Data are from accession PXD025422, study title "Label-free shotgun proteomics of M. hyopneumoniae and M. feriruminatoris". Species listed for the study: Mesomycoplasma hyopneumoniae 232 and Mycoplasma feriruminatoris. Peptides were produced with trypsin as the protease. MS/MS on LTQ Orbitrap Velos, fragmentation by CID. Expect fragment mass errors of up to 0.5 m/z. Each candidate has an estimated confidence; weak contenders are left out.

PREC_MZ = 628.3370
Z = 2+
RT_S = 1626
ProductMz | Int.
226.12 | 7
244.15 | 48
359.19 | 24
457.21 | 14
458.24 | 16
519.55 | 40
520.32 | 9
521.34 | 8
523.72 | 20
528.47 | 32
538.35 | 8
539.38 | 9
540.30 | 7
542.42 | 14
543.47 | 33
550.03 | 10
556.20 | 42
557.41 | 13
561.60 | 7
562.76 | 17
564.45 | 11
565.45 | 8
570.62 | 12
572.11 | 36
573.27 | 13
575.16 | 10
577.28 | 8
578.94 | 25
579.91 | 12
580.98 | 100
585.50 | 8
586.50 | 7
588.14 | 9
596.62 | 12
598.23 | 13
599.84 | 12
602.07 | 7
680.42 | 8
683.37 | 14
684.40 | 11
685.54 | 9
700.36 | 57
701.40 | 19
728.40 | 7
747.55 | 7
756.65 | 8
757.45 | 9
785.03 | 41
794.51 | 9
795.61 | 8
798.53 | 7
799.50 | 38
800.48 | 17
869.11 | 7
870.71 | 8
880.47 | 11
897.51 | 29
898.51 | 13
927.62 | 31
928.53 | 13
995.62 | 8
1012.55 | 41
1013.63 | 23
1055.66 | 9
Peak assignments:
* 700.36 = y6
* 244.15 = y2
* 556.20 = b5
* 1012.55 = b9
* 799.50 = y7
* 572.11 = y5
* 528.47 = y9^2
* 927.62 = y8
* 897.51 = b8
* 578.94 = y10^2
* 359.19 = y3
* 1013.63 = b9+i
* 701.40 = y6+i
* 800.48 = y7+i
* 458.24 = y4
* 683.37 = y6-NH3
* 457.21 = b4
* 898.51 = b8+i
* 928.53 = y8+i
* 573.27 = y5+i
* 880.47 = b8-NH3
* 1055.66 = y9
* 538.35 = b5-H2O
* 798.53 = b7
* 226.12 = y2-H2O
What it could be:
- VTQQVQNVDPK (confidence 99%)
Mods: none
Elemental formula: C53H90N16O19
Calculated monoisotopic mass: 1254.6568 Da
Mass error: +2.1 ppm
Share of listed intensity explained: 51%
Cleavages seen: 9 of 10
From protein: Small ribosomal subunit protein uS2 (rpsB, Q601Z3)
Observed mass: 1254.659 Da